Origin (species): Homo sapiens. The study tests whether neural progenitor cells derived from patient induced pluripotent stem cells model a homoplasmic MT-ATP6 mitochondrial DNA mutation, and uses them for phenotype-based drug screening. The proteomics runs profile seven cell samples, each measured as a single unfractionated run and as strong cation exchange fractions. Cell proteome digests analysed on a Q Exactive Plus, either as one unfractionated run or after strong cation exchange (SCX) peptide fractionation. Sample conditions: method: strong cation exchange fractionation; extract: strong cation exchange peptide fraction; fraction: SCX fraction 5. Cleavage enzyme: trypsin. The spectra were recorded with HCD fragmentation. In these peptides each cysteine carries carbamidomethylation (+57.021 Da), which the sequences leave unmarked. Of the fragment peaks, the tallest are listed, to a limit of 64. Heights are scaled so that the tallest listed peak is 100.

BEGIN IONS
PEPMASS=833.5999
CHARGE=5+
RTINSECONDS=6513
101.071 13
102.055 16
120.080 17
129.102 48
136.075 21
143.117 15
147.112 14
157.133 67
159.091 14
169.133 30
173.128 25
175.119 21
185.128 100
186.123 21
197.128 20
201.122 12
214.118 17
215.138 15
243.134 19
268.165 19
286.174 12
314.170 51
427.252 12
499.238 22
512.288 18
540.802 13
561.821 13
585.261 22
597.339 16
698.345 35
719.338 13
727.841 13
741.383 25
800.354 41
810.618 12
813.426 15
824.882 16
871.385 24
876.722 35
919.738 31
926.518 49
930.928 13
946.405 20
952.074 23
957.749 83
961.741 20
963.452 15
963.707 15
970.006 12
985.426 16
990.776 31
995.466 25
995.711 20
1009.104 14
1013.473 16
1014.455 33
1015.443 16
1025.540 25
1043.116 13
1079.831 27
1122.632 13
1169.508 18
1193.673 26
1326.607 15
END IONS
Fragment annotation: 175.119 (y(1)), 499.238 (y(8)^2), 1169.508 (y(10)), 585.261 (y(10)^2), 698.345 (y(12)^2), 185.128 (b(2)), 314.170 (b(3)), 427.252 (b(4)), 813.426 (b(7)), 926.518 (b(8)), 512.288 (b(9)^2), 1122.632 (b(10)), 561.821 (b(10)^2), 1193.673 (b(11)), 597.339 (b(11)^2), 157.133 (a(2)), 286.174 (a(3)), 268.165 (internal-PVA), 101.071 (imm. Q), 102.055 (imm. E)
Plausible peptides:
1) LAELEEKLPVAVNEQTGN(deam)GERDEMDLLGDHEENLAER (0.60)
2) LAELEEKLPVAVN(deam)EQTGNGERDEMDLLGDHEENLAER (0.15)
3) LAELEEKLPVAVNEQTGNGERDEMDLLGDHEENLAER with an M+1 precursor (0.05)
4) LAELEEKLPVAVNEQ(deam)TGNGERDEMDLLGDHEENLAER (0.05)
Protein: Protein PAT1 homolog 1 (PATL1, Q86TB9)
Organism: Homo sapiens
Measured neutral mass: 4162.963 Da